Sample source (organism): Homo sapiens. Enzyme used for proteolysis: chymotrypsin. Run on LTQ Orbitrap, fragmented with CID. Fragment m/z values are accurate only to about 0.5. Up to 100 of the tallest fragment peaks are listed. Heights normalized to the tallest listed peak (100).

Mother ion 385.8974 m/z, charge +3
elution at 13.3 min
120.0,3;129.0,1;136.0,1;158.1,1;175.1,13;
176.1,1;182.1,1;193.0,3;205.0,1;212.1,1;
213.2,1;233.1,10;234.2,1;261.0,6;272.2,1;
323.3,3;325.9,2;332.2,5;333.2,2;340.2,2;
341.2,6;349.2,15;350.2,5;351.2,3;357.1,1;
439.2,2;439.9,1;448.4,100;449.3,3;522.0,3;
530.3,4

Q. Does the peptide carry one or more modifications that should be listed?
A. No, none.

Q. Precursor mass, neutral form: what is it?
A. The neutral mass is 1154.670 Da, from (m/z − 1.00728) × 3.

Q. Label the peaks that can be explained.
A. y2 +TL = 233.1 | y8 2+ = 448.4 | y9 2+ +F = 522.0 | b3-H2O = 340.2 | imm F = 120.0

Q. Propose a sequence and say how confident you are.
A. LFPPKPKDTL - fairly high, 95%

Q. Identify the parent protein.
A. Immunoglobulin gamma-1 heavy chain (P0DOX5), residues 244 to 253; number of other genes with the same peptide: 4.

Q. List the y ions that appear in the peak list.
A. y2, y8 and y9.